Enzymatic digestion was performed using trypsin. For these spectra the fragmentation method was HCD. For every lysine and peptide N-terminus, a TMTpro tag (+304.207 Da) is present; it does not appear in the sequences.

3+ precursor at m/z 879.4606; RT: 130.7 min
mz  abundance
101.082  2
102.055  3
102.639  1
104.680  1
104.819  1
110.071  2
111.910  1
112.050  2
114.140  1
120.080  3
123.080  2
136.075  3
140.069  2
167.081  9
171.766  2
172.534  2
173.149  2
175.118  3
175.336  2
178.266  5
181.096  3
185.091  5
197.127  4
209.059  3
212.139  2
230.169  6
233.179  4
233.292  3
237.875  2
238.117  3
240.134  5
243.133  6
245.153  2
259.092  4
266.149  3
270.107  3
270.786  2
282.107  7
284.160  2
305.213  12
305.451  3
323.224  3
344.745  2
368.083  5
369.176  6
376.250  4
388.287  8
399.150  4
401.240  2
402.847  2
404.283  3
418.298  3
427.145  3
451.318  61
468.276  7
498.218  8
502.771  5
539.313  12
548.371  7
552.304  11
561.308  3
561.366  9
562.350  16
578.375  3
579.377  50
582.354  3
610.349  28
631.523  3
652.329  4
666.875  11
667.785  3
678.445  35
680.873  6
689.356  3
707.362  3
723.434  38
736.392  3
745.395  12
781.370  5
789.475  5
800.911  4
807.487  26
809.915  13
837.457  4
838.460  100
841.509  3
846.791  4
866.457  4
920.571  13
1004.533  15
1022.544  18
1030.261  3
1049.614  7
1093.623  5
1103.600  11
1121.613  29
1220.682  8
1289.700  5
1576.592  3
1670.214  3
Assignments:
y1 +K	451.318
y2 +Q	579.377
y3 +V	678.445
y4 +E	807.487
y5 +L	920.571
y6 +E	1049.614
b1 +Y	468.276
b2 +A	539.313
b3 +A	610.349
b4 +I	723.434
b5 +D	838.460
b7 +PS	1022.544
b8 +V	1121.613
b9 +V	1220.682
y2-H2O	561.366
y2-NH3	562.350
y4-H2O	789.475
b7-H2O	1004.533
b8-H2O	1103.600
b10-H3PO4	1289.700
a3	582.354
a8	1093.623
int. PS-H2O	167.081
int. PS	185.091
int. EL	243.133
int. EE	259.092
int. PSV-H2O	266.149
int. PSV	284.160
int. S(+79.97)AE	368.083
Imm-E	102.055
Imm-Y	136.075
intact tag	305.213
Interpretation: YAAIDPSVVS(+79.97)AEELEVQK, 0.99
Monoisotopic mass: 2635.3643 Da
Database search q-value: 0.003
Stretches of unproven order: P6-S7, S10-E12